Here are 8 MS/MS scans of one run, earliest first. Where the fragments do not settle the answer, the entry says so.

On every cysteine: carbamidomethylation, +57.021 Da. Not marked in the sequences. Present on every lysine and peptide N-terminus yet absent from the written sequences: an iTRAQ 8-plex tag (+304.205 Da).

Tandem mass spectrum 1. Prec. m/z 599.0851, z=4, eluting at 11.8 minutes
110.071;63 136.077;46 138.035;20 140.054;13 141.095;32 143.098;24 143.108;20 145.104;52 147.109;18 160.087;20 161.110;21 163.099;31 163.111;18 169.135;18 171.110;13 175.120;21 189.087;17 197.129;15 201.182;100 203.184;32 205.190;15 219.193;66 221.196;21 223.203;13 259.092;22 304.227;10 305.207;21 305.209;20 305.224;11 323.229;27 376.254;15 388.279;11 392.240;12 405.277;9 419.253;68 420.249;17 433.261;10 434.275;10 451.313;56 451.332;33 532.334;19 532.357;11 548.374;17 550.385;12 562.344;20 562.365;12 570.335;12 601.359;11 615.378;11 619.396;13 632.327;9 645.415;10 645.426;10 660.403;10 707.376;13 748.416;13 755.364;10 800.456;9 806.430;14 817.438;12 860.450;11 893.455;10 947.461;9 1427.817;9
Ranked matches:
* NLSESMSDDNLKK	favoured, 80%
Explained peaks:
451.313,y1
1427.817,y7
419.253,b1
532.334,b2
748.416,b4
601.359,b3-H2O
817.438,b5-H2O
305.209,tag ion

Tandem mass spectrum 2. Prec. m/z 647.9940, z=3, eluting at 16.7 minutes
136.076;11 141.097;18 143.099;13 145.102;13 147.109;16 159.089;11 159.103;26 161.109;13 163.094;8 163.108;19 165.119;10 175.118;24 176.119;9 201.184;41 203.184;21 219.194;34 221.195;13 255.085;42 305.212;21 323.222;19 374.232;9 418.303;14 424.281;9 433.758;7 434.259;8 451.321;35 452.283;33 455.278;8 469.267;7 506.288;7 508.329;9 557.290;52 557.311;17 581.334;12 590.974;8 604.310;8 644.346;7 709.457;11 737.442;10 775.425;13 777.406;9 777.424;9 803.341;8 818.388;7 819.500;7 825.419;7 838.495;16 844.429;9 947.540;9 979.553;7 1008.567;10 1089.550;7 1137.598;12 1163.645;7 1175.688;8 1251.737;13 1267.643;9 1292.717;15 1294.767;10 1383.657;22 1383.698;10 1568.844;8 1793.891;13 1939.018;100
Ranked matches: no confident match

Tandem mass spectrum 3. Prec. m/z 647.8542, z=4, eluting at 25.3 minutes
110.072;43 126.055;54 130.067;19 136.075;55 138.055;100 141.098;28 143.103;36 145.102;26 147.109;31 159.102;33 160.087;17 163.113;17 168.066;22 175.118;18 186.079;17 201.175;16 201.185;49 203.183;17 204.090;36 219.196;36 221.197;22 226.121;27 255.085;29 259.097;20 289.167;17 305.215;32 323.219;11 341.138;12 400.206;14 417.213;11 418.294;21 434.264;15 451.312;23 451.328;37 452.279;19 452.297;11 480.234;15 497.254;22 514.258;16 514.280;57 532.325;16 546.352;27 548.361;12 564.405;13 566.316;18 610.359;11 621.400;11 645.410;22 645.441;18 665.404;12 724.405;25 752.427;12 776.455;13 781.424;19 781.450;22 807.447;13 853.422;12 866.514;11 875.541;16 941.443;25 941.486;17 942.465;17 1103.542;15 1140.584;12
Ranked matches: no confident match

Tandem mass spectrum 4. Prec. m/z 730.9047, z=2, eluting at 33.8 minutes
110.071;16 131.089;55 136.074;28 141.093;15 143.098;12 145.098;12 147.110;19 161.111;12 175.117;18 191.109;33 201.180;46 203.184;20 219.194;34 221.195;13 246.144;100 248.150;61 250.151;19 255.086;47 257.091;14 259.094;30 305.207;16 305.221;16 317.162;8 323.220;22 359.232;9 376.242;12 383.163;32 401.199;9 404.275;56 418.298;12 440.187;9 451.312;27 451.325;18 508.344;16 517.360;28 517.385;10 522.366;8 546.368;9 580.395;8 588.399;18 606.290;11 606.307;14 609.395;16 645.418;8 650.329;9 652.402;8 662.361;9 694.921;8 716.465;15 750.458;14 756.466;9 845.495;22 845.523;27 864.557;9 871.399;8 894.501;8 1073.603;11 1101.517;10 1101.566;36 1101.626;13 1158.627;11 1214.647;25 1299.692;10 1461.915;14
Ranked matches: not identified

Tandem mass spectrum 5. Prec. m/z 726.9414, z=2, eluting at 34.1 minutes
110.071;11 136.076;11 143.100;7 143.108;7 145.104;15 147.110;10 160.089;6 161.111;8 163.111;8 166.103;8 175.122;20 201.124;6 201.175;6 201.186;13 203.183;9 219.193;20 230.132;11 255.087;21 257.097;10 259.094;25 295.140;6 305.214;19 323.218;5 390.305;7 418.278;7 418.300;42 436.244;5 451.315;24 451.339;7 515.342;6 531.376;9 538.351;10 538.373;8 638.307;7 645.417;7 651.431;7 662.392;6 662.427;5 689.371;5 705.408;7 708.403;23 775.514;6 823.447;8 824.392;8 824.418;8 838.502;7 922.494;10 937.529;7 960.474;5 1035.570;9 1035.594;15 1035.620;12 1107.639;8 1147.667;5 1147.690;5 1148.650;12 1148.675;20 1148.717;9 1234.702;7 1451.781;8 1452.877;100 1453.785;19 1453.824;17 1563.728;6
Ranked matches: unknown

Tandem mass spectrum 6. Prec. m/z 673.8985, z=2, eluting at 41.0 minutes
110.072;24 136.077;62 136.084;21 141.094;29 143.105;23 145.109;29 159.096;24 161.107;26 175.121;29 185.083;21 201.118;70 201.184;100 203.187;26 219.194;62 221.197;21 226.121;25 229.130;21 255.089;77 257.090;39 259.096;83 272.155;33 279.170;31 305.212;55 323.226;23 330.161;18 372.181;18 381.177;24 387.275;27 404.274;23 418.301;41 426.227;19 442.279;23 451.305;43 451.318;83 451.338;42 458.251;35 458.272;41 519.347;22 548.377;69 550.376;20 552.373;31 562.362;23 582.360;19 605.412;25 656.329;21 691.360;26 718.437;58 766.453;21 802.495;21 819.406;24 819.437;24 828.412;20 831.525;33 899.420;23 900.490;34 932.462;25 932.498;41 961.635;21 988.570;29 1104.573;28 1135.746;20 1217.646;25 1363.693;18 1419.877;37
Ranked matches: no confident match

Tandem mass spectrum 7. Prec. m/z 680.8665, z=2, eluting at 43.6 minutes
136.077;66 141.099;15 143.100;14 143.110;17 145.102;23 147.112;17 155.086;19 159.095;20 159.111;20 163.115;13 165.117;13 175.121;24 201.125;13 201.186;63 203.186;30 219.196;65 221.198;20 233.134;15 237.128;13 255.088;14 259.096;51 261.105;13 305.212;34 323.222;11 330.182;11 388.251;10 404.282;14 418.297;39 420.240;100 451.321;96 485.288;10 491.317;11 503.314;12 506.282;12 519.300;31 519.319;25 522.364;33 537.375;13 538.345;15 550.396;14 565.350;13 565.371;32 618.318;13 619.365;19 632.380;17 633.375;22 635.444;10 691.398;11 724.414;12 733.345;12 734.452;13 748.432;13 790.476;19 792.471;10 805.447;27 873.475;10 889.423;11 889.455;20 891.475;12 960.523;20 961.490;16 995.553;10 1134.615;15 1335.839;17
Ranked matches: unknown

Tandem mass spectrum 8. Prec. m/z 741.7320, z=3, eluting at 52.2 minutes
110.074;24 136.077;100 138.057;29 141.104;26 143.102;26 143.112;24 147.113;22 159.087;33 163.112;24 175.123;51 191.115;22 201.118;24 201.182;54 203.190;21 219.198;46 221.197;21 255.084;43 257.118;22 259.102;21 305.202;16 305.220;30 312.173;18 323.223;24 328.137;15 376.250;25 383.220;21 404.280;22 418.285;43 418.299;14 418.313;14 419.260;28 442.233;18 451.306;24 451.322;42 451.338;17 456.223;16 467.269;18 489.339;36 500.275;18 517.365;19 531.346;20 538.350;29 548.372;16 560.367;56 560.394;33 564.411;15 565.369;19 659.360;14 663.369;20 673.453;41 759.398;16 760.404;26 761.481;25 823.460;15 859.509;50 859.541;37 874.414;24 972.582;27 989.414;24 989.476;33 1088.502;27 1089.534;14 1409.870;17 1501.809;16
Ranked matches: no reliable match

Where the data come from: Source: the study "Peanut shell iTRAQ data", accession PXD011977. The sample originates from Arachis hypogaea. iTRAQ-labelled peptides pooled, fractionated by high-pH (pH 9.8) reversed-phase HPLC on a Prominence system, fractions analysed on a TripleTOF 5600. The sample: run type: fraction series; material: shell; extract: high-pH reversed-phase peptide fraction; itraq channels: mixed treatment conditions. The peptides come from proteins digested with trypsin. Instrument used: TripleTOF 5600.